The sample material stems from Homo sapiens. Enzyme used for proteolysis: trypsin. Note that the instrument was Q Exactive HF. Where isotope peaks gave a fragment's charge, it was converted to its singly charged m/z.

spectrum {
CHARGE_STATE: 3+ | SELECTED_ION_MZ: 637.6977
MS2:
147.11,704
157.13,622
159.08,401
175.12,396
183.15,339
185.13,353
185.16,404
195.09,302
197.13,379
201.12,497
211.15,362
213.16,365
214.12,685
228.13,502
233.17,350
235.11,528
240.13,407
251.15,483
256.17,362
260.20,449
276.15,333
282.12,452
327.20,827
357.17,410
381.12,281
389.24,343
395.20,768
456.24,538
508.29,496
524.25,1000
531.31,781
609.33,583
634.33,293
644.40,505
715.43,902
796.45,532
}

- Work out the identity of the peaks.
    147.11 y1+ +K
  276.15 y2+ +E
  389.24 y3+ +I
  531.31 y5+ +AA
  644.40 y6+ +I
  715.43 y7+ +A
  214.12 b2+ +VN
  327.20 b3+ +I
  456.24 b4+ +E
  796.45 b7+ +VQL
  256.17 int AIA
  357.17 int NIE

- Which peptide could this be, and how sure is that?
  {"VNIEVQLASELAIAAIEK": "confident, 99%"}

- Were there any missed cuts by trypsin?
  No.

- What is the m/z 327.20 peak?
  The ion observed at m/z 327.20 is b3+. It represents the first 3 residues (VNI), charge 1+.